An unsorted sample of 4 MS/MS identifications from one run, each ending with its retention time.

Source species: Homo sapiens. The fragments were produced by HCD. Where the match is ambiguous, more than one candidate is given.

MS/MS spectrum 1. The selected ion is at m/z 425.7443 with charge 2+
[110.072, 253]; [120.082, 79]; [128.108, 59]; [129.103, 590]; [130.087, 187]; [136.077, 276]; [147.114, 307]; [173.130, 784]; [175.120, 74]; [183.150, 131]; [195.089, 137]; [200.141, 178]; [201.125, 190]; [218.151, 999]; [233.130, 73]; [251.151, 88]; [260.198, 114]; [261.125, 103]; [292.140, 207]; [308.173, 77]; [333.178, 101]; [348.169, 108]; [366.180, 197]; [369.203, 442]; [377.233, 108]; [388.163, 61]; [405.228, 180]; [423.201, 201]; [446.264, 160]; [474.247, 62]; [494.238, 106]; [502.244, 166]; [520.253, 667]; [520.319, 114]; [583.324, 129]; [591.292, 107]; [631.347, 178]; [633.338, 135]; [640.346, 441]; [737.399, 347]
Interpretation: LPGHLDAK (almost certain, 99%)
Matched peaks:
| m/z | ion |
|---|---|
| 110.07 | Imm-H |
| 129.10 | y1-18 |
| 130.09 | y1-17 |
| 147.11 | y1 |
| 183.15 | a2 |
| 195.09 | internal GH |
| 200.14 | y2-18 |
| 201.13 | y2-17 |
| 218.15 | y2 |
| 251.15 | internal HL |
| 292.14 | internal PGH |
| 308.17 | internal GHL |
| 333.18 | y3 |
| 366.18 | internal HLD |
| 369.20 | y7(2+) |
| 377.23 | a4 |
| 405.23 | b4 |
| 423.20 | internal GHLD |
| 446.26 | y4 |
| 520.25 | internal PGHLD |
| 583.32 | y5 |
| 591.29 | internal PGHLDA |
| 633.34 | b6 |
| 640.35 | y6 |
| 737.40 | y7 |
RT: 33.6 min

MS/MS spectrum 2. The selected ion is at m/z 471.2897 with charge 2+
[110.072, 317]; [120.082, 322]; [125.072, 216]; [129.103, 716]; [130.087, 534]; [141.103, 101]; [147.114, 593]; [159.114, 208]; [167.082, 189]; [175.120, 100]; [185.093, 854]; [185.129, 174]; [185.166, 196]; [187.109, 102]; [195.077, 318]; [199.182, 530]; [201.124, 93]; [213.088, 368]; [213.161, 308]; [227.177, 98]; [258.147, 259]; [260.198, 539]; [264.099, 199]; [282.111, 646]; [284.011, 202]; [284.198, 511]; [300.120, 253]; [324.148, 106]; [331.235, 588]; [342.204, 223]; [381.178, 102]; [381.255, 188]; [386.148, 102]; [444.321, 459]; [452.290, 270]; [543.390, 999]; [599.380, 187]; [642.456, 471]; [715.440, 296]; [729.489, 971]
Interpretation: DPSVVLALK (almost certain, 99%)
Matched peaks:
| m/z | ion |
|---|---|
| 129.10 | y1-18 |
| 130.09 | y1-17 |
| 147.11 | y1 |
| 159.11 | internal SV-28 |
| 185.09 | a2 |
| 185.13 | internal LA |
| 185.17 | internal VL-28 |
| 187.11 | internal SV |
| 195.08 | b2-18 |
| 213.09 | b2 |
| 213.16 | internal VL |
| 260.20 | y2 |
| 282.11 | b3-18 |
| 284.20 | internal VLA |
| 300.12 | b3 |
| 331.24 | y3 |
| 381.18 | b4-18 |
| 444.32 | y4 |
| 543.39 | y5 |
| 642.46 | y6 |
| 729.49 | y7 |
RT: 41.9 min

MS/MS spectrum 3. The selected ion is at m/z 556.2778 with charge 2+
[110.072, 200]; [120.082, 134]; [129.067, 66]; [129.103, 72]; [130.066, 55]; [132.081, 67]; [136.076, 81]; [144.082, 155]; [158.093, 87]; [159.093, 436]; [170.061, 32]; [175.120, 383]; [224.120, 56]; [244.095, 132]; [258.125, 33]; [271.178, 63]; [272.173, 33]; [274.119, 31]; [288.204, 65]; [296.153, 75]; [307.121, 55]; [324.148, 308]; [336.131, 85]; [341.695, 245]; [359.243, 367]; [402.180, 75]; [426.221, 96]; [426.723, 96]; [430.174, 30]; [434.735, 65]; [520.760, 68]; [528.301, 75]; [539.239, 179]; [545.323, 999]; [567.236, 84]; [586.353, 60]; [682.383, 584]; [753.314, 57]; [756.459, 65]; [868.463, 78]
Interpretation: AGDWHWALR (almost certain, 99%)
Matched peaks:
| m/z | ion |
|---|---|
| 110.07 | Imm-H |
| 129.07 | b2 |
| 158.09 | y1-17 |
| 159.09 | Imm-W |
| 175.12 | y1 |
| 244.10 | b3 |
| 258.13 | internal WA |
| 271.18 | y2-17 |
| 288.20 | y2 |
| 296.15 | internal WH-28 |
| 324.15 | internal WH |
| 341.70 | y5(2+) |
| 359.24 | y3 |
| 402.18 | a4 |
| 426.22 | y6-17(2+) |
| 426.72 | y6-17(2+) 13C |
| 430.17 | b4 |
| 434.74 | y6(2+) |
| 520.76 | y8(2+) |
| 528.30 | y4-17 |
| 539.24 | a5 |
| 545.32 | y4 |
| 567.24 | b5 |
| 682.38 | y5 |
| 753.31 | b6 |
| 868.46 | y6 |
RT: 48.7 min

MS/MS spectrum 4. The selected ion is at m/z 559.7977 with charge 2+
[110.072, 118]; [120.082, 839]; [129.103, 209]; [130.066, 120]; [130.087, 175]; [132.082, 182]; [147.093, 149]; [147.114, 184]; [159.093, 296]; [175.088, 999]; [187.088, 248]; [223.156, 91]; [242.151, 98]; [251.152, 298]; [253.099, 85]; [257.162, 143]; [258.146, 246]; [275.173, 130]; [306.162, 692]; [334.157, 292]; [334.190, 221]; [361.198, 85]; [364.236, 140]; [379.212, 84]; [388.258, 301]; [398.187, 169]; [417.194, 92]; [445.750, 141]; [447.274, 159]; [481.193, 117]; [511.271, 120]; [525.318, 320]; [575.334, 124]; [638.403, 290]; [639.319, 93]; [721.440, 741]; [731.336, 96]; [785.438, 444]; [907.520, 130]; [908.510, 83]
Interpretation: FWM[Oxidation]LHLQK (almost certain, 99%)
Matched peaks:
| m/z | ion |
|---|---|
| 110.07 | Imm-H |
| 120.08 | Imm-F |
| 129.10 | y1-18 |
| 130.09 | y1-17 |
| 147.11 | y1 |
| 159.09 | Imm-W |
| 223.16 | internal LH-28 |
| 242.15 | internal LQ |
| 251.15 | internal LH |
| 257.16 | y2-18 |
| 258.15 | y2-17 |
| 275.17 | y2 |
| 306.16 | a2 |
| 334.16 | b2 |
| 364.24 | internal LHL |
| 379.21 | internal HLQ |
| 388.26 | y3 |
| 398.19 | internal M[Oxidation]LH |
| 417.19 | b3-64 |
| 481.19 | b3 |
| 511.27 | internal M[Oxidation]LHL |
| 525.32 | y4 |
| 638.40 | y5 |
| 721.44 | y6-64 |
| 731.34 | b5 |
| 785.44 | y6 |
| 907.52 | y7-64 |
RT: 50.1 min